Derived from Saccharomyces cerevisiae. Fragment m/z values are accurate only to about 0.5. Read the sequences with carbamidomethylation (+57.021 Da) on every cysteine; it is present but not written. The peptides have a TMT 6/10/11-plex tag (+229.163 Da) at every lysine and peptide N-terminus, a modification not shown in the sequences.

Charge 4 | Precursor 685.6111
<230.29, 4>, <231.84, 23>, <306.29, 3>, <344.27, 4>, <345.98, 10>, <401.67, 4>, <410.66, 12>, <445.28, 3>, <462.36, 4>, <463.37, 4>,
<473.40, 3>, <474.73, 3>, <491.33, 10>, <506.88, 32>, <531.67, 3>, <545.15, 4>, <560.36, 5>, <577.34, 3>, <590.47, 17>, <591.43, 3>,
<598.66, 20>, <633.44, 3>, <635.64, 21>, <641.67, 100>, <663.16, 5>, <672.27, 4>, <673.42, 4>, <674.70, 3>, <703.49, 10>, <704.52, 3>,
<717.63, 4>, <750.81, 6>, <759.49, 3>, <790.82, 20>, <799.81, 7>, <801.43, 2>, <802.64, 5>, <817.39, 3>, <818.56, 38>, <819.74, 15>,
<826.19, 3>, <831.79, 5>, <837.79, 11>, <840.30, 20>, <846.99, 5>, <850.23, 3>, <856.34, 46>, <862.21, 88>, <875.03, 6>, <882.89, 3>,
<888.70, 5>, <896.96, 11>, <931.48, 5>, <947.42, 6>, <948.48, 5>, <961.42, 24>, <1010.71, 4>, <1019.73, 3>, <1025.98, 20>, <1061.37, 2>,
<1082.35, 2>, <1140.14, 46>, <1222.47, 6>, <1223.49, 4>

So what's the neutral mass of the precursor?
Evaluating 4 × (m/z − 1.00728) gives 2738.415 Da.

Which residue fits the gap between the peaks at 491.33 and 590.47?
The step is 99.14; valine (V) has residue mass 99.07 and matches it.

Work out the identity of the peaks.
462.36 is y3 +MRR; 231.84 is y3++; 577.34 is y4 +D; 345.98 is y5++ +L; 410.66 is y6++ +E; 759.49 is y10++; 506.88 is y10+++; 598.66 is y12+++ +CD; 641.67 is y13+++ +E; 344.27 is b1 +N; 491.33 is b2 +F; 590.47 is b3 +V; 703.49 is b4 +I; 818.56 is b5 +D; 947.42 is b6 +E; 1222.47 is b8 +CD; 790.82 is b9++ +K; 840.30 is b10++ +V; 1025.98 is b13++ +LEE; 1082.35 is b14++ +L; 445.28 is y3-NH3; 931.48 is y7-NH3; 473.40 is b2-H2O; 896.96 is y12++ or b11++; 961.42 is b12++ or y13++; 591.43 is b3 13C; 704.52 is b4 13C; 819.74 is b5 13C; 1223.49 is b8 13C

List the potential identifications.
NFVIDECDKVLEELDMRR [high, 99%]